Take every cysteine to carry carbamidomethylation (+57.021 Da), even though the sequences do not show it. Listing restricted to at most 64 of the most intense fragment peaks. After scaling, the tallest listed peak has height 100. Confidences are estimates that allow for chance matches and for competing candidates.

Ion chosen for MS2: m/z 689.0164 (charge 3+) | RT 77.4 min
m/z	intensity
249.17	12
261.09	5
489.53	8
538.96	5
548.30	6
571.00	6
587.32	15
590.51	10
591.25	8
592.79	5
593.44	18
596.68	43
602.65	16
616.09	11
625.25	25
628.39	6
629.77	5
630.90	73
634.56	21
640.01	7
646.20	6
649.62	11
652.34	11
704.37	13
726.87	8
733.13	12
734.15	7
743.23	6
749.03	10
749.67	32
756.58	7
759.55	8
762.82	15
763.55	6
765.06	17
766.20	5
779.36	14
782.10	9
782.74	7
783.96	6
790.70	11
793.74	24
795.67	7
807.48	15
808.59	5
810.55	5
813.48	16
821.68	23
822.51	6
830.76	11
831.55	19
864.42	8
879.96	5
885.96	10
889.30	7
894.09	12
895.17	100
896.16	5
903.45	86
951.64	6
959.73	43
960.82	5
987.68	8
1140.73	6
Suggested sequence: YIKAFRVFDKDNSGYIE [99%]
Mods: none
Chemical formula: C96H141N23O28
Precursor mass error: -2.1 ppm
Explained intensity: 41%
Backbone bonds with an ion: 9 of 16
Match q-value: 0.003
From protein: Myosin 1 light chain cam2 (cam2, O14008)
Location: 80-96
Organism: Schizosaccharomyces pombe
Neutral mass: 2064.027 Da
Marked peaks: 249.17 a2; 261.09 y2; 571.00 b9(2+); 602.65 b15(3+); 749.67 b12(2+); 779.36 b6 or y7-H2O; 795.67 y13(2+); 821.68 b14(2+); 830.76 y14(2+); 885.96 y15-H2O(2+); 894.09 b15-H2O(2+); 895.17 y15(2+); 903.45 b15(2+); 951.64 y16(2+); 959.73 b16(2+); 1140.73 b9

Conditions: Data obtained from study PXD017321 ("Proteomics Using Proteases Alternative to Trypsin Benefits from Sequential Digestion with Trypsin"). Derived from Schizosaccharomyces pombe OY26. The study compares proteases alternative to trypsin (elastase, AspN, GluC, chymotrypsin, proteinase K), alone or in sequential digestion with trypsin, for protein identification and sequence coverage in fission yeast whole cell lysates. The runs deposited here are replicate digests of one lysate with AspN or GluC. Conditions of this sample: strain: oy26; material: whole cell lysate; extract: in-gel digest with GluC. Digestion protease: Glu-C. Instrument used: LTQ Orbitrap Elite. Fragmentation used: CID. MS2 resolution: low (0.5 m/z tolerance).